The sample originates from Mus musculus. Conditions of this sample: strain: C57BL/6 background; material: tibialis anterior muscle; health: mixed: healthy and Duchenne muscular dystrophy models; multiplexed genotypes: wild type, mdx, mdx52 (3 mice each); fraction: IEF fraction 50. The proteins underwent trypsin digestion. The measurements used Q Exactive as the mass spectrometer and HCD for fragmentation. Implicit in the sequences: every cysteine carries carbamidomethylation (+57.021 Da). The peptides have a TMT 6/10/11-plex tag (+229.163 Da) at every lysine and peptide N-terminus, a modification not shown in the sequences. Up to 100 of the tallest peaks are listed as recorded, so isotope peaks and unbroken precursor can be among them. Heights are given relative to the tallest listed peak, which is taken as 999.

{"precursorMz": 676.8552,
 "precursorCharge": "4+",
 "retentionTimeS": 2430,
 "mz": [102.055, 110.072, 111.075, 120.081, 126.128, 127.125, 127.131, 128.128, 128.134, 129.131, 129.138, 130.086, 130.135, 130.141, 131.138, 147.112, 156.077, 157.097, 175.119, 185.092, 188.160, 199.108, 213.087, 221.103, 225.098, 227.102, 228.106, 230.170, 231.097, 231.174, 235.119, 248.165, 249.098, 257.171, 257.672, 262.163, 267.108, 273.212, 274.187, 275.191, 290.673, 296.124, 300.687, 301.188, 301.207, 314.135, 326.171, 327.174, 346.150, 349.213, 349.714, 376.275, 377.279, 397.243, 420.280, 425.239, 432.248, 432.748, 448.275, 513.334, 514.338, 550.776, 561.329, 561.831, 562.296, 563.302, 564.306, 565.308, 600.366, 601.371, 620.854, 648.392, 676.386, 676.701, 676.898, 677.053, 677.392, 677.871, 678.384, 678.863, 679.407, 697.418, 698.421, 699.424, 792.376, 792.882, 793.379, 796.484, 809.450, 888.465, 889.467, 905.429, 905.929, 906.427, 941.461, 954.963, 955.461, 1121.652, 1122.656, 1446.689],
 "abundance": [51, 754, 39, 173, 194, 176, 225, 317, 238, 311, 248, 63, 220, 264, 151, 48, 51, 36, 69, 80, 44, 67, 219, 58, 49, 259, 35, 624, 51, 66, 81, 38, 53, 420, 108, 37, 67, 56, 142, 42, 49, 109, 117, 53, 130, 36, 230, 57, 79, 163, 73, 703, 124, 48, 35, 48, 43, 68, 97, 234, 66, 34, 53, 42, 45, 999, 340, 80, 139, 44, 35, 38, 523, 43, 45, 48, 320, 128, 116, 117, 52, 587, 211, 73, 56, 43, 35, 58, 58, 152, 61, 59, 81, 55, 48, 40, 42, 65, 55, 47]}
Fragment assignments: y1 +K = 376.275; y2 +H = 513.334; y2 2+ = 257.171; y3 +S = 600.366; y3 2+ = 300.687; y4 +P = 697.418; y4 2+ = 349.213; y5 +V = 796.484; y8 +PEV = 1121.652; y8 2+ = 561.329; b1 +A = 301.207; b2 +F = 448.275; b3 +D = 563.302; b6 +LPD = 888.465; b11 = 1446.689; b12 2+ +H = 792.376; b14 2+ +PE = 905.429; b15 2+ +V = 954.963; y4-H2O = 679.407; y9-H2O 2+ = 620.854; a1 = 273.212; a2 = 420.280; internal PS-CO = 157.097; internal PS = 185.092; internal PE-CO = 199.108; internal PD = 213.087; internal SH = 225.098; internal PE = 227.102; internal TE = 231.097; internal HP = 235.119; internal EH-H2O = 249.098; internal EH = 267.108; internal PDT-H2O = 296.124; internal PDT = 314.135; internal DLP = 326.171; internal PEVV = 425.239; Imm-E = 102.055; Imm-H = 110.072; Imm-F = 120.081; tag ion = 230.170; reporter ion = 126.128; reporter ion = 127.125; reporter ion = 127.131; reporter ion = 128.128; reporter ion = 128.134; reporter ion = 129.131; reporter ion = 129.138; reporter ion = 130.135; reporter ion = 130.141; reporter ion = 131.138; Imm-H iso1 = 111.075; internal PE iso1 = 228.106; tag ion iso1 = 231.174; y2 2+ iso1 = 257.672; y3 2+ iso1 = 301.188; internal DLP iso1 = 327.174; y4 2+ iso1 = 349.714; y1 iso1 = 377.279; y2 iso1 = 514.338; y8 2+ iso1 = 561.831; b3 iso1 = 564.306; b3 iso2 = 565.308; y3 iso1 = 601.371; y4 iso1 = 698.421; y4 iso2 = 699.424; b12 2+ iso1 = 792.882; b12 2+ iso2 = 793.379; b6 iso1 = 889.467; b14 2+ iso1 = 905.929; b14 2+ iso2 = 906.427; b15 2+ iso1 = 955.461; y8 iso1 = 1122.656
Shortlist:
#1 AFDLPDTEAQEHPEVVPSHK (almost certain)
Modifications: only the fixed ones
Elemental formula: C115[13C]8H188N28[15N]2O38
Theoretical neutral mass: 2703.3910 Da
Precursor mass error: +0.3 ppm
Matched intensity: 82%
Bond coverage: 12 of 19
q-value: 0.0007
Protein's organism: Mus musculus
Observed mass: 2703.392 Da
Order not shown by the fragments: L4-D6, T7-E11, P13-E14